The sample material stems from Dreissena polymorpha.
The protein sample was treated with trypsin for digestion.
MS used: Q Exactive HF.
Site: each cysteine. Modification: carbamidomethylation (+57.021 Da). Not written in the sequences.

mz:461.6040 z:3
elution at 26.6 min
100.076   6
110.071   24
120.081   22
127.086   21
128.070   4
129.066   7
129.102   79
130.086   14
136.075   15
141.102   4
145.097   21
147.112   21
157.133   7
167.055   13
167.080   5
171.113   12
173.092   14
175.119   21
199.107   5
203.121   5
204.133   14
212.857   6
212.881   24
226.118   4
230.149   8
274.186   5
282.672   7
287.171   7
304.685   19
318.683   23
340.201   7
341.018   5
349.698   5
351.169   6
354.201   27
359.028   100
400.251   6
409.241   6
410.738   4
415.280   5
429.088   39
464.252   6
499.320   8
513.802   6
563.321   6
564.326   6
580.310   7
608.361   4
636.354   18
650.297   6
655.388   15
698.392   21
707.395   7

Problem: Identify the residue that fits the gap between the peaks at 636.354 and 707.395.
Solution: The gap is 71.041, which matches alanine (A), residue mass 71.037.

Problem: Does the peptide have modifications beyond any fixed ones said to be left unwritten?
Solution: Yes, list oxidation on M11.

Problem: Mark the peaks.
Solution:
147.112: y1
204.133: y2
351.169: y3
464.252: y4
563.321: y5
173.092: b2
636.354: b6
318.683: b6++
707.395: b7
354.201: b7++
410.738: b8++
129.102: y1-H2O
130.086: y1-NH3
287.171: y3-CH4SO
400.251: y4-CH4SO
499.320: y5-CH4SO
145.097: a2
608.361: a6
110.071: imm H

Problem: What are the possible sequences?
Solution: TALRGHAIVLM[Oxidation]GK
Confidence: 0.99

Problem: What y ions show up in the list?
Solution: y1, y2, y3, y4 and y5.

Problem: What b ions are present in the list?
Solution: b2, b6, b7 and b8.